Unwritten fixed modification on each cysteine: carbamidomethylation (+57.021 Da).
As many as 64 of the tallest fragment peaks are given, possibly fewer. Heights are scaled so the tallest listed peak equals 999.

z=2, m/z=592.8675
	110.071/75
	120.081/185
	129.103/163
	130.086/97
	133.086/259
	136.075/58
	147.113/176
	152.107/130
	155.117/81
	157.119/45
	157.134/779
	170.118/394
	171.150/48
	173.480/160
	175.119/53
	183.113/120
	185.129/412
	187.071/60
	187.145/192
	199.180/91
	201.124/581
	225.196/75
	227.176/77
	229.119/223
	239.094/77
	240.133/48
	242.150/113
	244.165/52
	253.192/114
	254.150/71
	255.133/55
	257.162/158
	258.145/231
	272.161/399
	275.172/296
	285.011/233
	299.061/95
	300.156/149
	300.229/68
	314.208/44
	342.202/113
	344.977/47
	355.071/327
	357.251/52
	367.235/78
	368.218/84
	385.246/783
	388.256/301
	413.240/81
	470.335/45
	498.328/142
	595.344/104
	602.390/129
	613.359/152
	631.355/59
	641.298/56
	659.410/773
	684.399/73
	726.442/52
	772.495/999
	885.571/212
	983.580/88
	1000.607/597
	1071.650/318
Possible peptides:
#1 LADLLGK(hib)IQK, 90%
Mods: hydroxyisobutyrylation on K7 | Elemental formula: C54H97N13O16 | Calculated monoisotopic mass: 1183.7176 Da | Error: +2.4 ppm | Taxon: Mus musculus
Fragment ions:
- y1, 147.113
- y2, 275.172
- y3, 388.256
- y4, 602.390
- y5, 659.410
- y6, 772.495
- y7, 885.571
- y8, 1000.607
- y9, 1071.650
- b2, 185.129
- b3, 300.156
- b4, 413.240
- y1-H2O, 129.103
- y1-NH3, 130.086
- y2-H2O, 257.162
- y2-NH3, 258.145
- y8-NH3, 983.580
- a2, 157.134
- a3, 272.161
- a4, 385.246
- int. AD, 187.071
- int. LL-CO, 199.180
- int. DL-CO, 201.124
- int. LL, 227.176
- int. DL, 229.119
- int. IQ, 242.150
- int. DLL, 342.202
- int. LLGK(hib), 498.328

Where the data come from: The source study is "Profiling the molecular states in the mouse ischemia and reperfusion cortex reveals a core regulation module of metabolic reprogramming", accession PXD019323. Sample from Mus musculus. Digestion of the proteins employed trypsin. These are HCD spectra acquired on Q Exactive Plus.